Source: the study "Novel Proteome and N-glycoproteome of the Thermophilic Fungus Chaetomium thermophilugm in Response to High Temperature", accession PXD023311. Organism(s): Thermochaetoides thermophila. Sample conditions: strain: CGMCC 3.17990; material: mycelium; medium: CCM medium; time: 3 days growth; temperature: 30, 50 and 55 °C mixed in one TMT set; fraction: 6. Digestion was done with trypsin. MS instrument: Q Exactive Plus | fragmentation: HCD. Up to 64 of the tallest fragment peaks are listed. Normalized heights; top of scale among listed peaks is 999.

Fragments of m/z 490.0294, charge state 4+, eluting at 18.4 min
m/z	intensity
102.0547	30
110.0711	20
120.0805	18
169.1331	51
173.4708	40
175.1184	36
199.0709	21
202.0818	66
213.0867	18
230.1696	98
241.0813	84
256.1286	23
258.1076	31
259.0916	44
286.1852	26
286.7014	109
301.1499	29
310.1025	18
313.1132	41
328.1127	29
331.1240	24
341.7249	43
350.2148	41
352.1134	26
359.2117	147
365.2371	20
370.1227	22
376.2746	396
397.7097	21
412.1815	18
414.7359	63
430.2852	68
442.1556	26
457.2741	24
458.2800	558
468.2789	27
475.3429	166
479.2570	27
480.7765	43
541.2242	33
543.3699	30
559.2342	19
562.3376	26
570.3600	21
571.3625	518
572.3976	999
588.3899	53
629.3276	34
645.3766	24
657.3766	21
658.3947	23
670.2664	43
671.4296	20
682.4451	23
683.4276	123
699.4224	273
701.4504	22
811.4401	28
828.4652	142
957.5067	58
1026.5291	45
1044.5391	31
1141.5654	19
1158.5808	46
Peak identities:
y1 +K(tmt) 376.2746
y2 +V 475.3429
y3 +P 572.3976
y3++ 286.7014
b1 +(tmt)-E 359.2117
b2 +V 458.2800
b3 +L 571.3625
b4 +Q 699.4224
b5 +E 828.4652
b6 +E 957.5067
b7 +S 1044.5391
b8 +N 1158.5808
y4-H2O 682.4451
y4-NH3 683.4276
b5-NH3 811.4401
b7-H2O 1026.5291
a2 430.2852
a3 543.3699
a4 671.4296
int SN 202.0818
int EE-H2O 241.0813
int QE 258.1076
int EE 259.0916
int SNV 301.1499
int ESN-H2O 313.1132
int ESN 331.1240
imm E 102.0547
tag ion 230.1696
ID: (tmt)-EVLQEESNVQPVK(tmt) (0.99)
Mods: a TMT 6/10/11-plex tag on the N-terminus and a TMT 6/10/11-plex tag on K13; Elemental formula: C80[13C]8H147N19[15N]2O28; Monoisotopic mass: 1956.0934 Da; Error: -2.5 ppm; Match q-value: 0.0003; Protein: Serine/threonine-protein phosphatase (CTHT_0034640, G0S6E6); Neutral mass: 1956.088 Da; Order taken from the database: V9-Q10